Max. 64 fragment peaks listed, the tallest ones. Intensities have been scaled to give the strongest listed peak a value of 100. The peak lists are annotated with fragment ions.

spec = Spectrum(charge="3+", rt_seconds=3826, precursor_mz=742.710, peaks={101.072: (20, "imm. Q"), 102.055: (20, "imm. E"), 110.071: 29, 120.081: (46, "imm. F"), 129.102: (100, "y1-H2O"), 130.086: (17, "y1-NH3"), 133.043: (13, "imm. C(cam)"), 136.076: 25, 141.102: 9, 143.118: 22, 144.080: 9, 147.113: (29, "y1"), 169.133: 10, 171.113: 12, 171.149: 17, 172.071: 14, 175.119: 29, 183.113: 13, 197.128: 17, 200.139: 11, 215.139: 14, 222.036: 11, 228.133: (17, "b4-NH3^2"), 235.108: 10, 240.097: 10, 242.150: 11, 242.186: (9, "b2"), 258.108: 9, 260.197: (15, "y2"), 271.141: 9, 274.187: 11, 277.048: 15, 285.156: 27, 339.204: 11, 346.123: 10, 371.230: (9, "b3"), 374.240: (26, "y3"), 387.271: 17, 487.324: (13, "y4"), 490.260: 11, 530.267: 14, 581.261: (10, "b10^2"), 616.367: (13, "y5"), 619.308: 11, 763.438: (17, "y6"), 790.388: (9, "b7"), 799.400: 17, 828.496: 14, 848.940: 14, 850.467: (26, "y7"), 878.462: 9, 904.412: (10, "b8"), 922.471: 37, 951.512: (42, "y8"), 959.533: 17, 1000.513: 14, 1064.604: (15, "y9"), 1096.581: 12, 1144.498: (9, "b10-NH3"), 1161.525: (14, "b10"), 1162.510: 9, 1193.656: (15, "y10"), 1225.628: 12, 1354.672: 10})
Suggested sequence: KIETTGC[Carbamidomethyl]NQEITSFEINLK isolated at M+1 [90%]
Mods: carbamidomethylation on C7
Elemental formula: C95H157N25O34S
Order not shown by the fragments: K1-I2, T4-C7

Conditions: The sample analysed here came from Homo sapiens. Sample details: material: liver tissue; method: LC-MS/MS, Q Exactive HF. The protease used was trypsin. The fragments were produced by HCD.